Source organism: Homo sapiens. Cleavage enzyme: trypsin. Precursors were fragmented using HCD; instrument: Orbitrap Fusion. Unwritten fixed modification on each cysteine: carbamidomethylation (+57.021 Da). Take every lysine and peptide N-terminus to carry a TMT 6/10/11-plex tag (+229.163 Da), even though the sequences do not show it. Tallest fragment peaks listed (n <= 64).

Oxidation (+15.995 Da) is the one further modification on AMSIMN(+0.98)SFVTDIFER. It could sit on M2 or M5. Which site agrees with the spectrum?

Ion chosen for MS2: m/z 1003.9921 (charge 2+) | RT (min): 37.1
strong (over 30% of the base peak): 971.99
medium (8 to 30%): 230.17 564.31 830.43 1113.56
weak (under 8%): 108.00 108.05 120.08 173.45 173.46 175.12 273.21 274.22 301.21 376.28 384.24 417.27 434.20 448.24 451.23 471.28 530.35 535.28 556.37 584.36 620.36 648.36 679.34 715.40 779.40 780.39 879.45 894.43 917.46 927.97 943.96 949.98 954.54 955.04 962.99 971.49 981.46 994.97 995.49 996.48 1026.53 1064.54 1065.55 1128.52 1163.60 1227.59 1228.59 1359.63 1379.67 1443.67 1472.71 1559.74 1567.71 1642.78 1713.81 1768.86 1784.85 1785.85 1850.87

With the modification on M2 there is a fit to y(11) at 1359.63, y(12) at 1472.71 and y(13) at 1559.74; with it on M5 there is not. The site of modification is M2; the peptide is AM(+15.99)SIMN(+0.98)SFVTDIFER.

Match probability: 99%
Matched peaks: 120.08 = F immonium, 175.12 = y(1), 230.17 = tag ion, 273.21 = a(1), 301.21 = b(1), 384.24 = b(2)-CH4SO, 434.20 = y(3)-NH3, 448.24 = b(2), 451.23 = y(3), 471.28 = b(3)-CH4SO, 535.28 = b(3), 564.31 = y(4), 584.36 = b(4)-CH4SO, 620.36 = a(4), 648.36 = b(4), 679.34 = y(5), 715.40 = b(5)-CH4SO, 779.40 = b(5), 780.39 = y(6), 830.43 = b(6)-CH4SO, 879.45 = y(7), 894.43 = b(6), 917.46 = b(7)-CH4SO, 971.99 = parent-CH4SO 2+, 981.46 = b(7), 995.49 = parent-NH3 2+, 1026.53 = y(8), 1064.54 = b(8)-CH4SO, 1113.56 = y(9), 1128.52 = b(8), 1163.60 = b(9)-CH4SO, 1227.59 = b(9), 1228.59 = y(10), 1359.63 = y(11), 1379.67 = b(11)-CH4SO, 1443.67 = b(11), 1472.71 = y(12), 1559.74 = y(13), 1642.78 = y(14)-CH4SO, 1768.86 = b(14)-CH4SO